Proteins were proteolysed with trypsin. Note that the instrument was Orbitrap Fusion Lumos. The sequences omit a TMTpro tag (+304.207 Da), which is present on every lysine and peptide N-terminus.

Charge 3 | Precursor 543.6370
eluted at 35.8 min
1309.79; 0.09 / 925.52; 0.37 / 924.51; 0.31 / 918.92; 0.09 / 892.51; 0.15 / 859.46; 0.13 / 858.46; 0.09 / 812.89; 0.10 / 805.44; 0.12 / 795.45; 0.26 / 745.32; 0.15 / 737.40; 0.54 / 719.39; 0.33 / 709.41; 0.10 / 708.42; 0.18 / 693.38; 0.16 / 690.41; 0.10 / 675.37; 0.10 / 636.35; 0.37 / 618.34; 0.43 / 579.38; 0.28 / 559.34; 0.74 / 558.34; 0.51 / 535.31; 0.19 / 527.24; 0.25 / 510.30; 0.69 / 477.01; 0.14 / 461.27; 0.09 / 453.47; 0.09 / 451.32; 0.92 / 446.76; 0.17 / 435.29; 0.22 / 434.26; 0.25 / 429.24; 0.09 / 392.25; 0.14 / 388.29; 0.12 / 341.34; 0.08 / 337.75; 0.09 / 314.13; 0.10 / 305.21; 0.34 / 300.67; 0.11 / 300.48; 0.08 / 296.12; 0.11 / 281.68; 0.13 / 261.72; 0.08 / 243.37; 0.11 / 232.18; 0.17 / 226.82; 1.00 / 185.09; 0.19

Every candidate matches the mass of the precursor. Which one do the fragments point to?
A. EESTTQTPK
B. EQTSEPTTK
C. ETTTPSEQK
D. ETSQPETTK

C, which is ETTTPSEQK. Series b and y, matched ions: 2 for A, 2 for B, 10 for C and 3 for D.

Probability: 99%
Fragment ions: y1 451.32; y2 579.38; y3 708.42; y4 795.45; y5 892.51; y5^2 446.76; b1 434.26; b2 535.31; b3 636.35; b4 737.40; y2-17^2 281.68; y3-18 690.41; b3-18 618.34; b4-18 719.39; a4 709.41; internal PSE-18 296.12; internal PSE 314.13; cleaved tag 305.21